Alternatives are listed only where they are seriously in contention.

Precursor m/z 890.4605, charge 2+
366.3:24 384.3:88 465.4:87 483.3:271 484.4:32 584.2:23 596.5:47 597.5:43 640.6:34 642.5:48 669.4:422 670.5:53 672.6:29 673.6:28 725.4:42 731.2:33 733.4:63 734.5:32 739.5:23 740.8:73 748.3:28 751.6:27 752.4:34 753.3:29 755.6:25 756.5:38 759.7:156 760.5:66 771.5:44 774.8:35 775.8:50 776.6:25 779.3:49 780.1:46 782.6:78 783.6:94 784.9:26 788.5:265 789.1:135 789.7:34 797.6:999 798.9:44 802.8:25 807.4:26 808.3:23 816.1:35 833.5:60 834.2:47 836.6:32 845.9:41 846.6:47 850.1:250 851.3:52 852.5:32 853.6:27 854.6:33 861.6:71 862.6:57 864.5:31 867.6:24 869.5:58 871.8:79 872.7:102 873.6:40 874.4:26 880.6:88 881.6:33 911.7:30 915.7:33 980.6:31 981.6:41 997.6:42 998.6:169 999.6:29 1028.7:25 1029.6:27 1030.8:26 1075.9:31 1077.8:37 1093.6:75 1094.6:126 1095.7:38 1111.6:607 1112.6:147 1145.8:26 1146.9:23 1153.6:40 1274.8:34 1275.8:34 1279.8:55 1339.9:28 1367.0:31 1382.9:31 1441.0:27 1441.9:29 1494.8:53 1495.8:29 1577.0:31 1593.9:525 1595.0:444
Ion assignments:
y7 669.4
y8 +I 782.6
y9 +E 911.7
b7 756.5
b8 +I 869.5
b9 +E 998.6
b10 +I 1111.6
b12 +PA 1279.8
b14 +SK 1494.8
b15 +V 1593.9
b15²⁺ 797.6
y5-H2O 483.3
b9-H2O 980.6
b10-H2O 1093.6
b10-NH3 1094.6
b15-NH3 1577.0
b15-H2O²⁺ 788.5
b9+i 999.6
b10-NH3+i 1095.7
b10+i 1112.6
b14+i 1495.8
b15+i 1595.0
Leading candidate: NPQTGEEIEIPASKVPA [0.99]
Modified residues: none
Formula: C77H126N20O28
Calculated monoisotopic mass: 1778.9050 Da
Mass error: +0.8 ppm
Share of listed intensity explained: 56%
Bonds covered: 7 of 16
Organism: Bacillus subtilis
Neutral mass: 1778.906 Da
Specificity: one end was not made by the enzyme
Residues the ladder does not order: N1-E7, P11-A12, S13-K14, P16-A17

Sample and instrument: Derived from Bacillus subtilis subsp. subtilis str. 168. Sample conditions: strain: 168 trp+; material: cells (intracellular proteins); extract: Arg-C digest; method: LTQ Orbitrap Elite, CID. Precursor fragmentation: CID. Expect fragment mass errors of up to 0.5 m/z.